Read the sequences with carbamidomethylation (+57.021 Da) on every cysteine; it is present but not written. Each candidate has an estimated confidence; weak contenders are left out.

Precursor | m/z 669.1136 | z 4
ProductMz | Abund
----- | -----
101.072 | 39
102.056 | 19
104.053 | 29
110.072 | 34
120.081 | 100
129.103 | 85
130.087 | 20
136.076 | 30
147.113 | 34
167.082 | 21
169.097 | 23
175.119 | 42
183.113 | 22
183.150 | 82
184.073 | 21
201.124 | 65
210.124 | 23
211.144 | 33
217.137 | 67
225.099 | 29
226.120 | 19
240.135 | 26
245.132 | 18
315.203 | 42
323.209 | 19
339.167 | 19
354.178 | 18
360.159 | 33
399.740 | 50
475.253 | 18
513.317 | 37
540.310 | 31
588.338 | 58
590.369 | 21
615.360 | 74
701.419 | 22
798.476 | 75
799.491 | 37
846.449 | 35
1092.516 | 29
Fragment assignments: 147.113 y1+, 475.253 y4+, 588.338 y5+, 701.419 y6+, 798.476 y7+, 399.740 y7++, 129.103 y1-H2O+, 130.087 y1-NH3+, 339.167 b3-H2O+, 102.056 a1+, 201.124 a2+, 323.209 internal PPK, 354.178 internal PQQ, 590.369 internal PPKPAV, 101.072 immonium Q
Peptide call: EVQKPQQPPKPAVAS(+79.97)PLPILEQAK
ID confidence: 60%

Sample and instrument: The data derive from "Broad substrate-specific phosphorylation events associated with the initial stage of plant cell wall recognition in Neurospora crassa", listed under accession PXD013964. Biological source: Neurospora crassa. Peptides were produced with trypsin as the protease. Acquisition instrument: Q Exactive.